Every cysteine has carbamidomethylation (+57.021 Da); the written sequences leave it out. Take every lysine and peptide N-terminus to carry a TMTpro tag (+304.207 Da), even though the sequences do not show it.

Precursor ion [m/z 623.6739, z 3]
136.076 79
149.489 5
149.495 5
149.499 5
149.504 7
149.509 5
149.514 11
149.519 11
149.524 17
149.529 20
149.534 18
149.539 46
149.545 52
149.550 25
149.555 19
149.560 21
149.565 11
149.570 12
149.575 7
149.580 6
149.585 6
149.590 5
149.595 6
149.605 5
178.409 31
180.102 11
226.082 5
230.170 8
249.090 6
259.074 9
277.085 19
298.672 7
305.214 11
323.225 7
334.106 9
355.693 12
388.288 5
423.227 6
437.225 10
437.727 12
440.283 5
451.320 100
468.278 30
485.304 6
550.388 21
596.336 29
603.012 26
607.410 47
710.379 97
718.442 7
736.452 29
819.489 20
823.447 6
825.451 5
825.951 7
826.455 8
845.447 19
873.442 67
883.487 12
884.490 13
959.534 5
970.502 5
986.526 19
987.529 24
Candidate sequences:
  YQNYIM[Oxidation]EGVK: 99%
Mods: oxidation on M6; Molecular formula: C72[13C]14H135N15[15N]4O24S; Theoretical neutral mass: 1867.9999 Da; Share of listed intensity explained: 55%; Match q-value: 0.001; From protein: E3 ubiquitin-protein ligase RNF114 (RNF114, Q9Y508); Protein positions: 113-122; Organism: Homo sapiens; Measured neutral mass: 1868.000 Da; Stretches of unproven order: none
What each peak is: {"136.076": "imm Y", "249.090": "internal M[Oxidation]E-CO", "259.074": "internal M[Oxidation]E-H2O", "277.085": "internal M[Oxidation]E", "305.214": "tag ion", "334.106": "internal M[Oxidation]EG", "440.283": "a(1)", "451.320": "y(1)", "468.278": "b(1)", "550.388": "y(2)", "596.336": "b(2)", "607.410": "y(3)", "710.379": "b(3)", "718.442": "y(4)-H2O", "736.452": "y(4)", "819.489": "y(5)-CH4SO", "845.447": "a(4)", "873.442": "b(4)", "883.487": "y(5)", "884.490": "y(5) 13C", "986.526": "b(5)"}

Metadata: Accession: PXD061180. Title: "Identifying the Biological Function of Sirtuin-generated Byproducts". Biological source: Homo sapiens. Experimental condition: strain: HCT116; material: cell lysate; extract: soluble fraction after 48-58 °C heat gradient; multiplexed treatments: water control, O-acetyl-ADP-ribose, ADP-ribose, nicotinamide, NAD, AMP (1 mM each). Proteolysis was carried out with trypsin. Fragmentation: HCD; instrument: Orbitrap Fusion Lumos.